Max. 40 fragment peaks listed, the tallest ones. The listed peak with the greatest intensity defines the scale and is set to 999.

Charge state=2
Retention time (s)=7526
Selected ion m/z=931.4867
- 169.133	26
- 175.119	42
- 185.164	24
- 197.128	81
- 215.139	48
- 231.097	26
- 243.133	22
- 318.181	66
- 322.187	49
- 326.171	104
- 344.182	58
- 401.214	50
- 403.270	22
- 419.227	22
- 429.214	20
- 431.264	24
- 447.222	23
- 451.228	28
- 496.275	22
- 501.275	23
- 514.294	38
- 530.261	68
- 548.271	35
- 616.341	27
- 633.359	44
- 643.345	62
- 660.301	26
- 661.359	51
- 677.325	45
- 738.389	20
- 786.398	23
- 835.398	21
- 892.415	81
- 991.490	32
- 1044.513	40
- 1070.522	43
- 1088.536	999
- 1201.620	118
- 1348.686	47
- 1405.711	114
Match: LTELGFIPVGGTPEEFR
Confidence: confident
PTMs: none | Calculated mass: 1860.9622 Da | Share of listed intensity explained: 84% | Backbone bonds with an ion: 13 of 16 | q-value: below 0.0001 | Protein match: Extra-cytoplasmic Solute Receptor (bug, Q1LGY3) | Position in protein: 307-323 | Protein's organism: Cupriavidus metallidurans | Order not fixed by the main ion series: L1-T2, G11-T12, P13-E14
Marked peaks: 1088.54 -> y10, 1201.62 -> y11, 1405.71 -> y13, 326.17 -> b3-H2O, 197.13 -> b2-H2O, 892.42 -> y8, 318.18 -> internal LGF, 643.35 -> b6-H2O, 344.18 -> b3, 661.36 -> b6, 322.19 -> y2, 215.14 -> b2, 1348.69 -> y12, 677.33 -> y5, 633.36 -> a6, 1070.52 -> y10-H2O, 175.12 -> y1, 991.49 -> y9, 451.23 -> y3, 231.10 -> internal TE, 660.30 -> y5-NH3, 431.26 -> internal LGFI, 447.22 -> internal ELGF, 243.13 -> internal EL, 496.28 -> b5-H2O, 835.40 -> y7

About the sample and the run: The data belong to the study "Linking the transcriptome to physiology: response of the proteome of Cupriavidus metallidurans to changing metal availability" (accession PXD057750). Sampled organism(s): Cupriavidus metallidurans CH34. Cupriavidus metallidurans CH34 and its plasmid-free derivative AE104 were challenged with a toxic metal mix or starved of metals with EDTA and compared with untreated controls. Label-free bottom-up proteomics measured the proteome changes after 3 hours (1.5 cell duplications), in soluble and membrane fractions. Sample details: medium: Tris-buffered mineral salt medium with sodium gluconate. Digestion enzyme: trypsin. The instrument was Orbitrap Exploris 480, and the fragmentation method was HCD.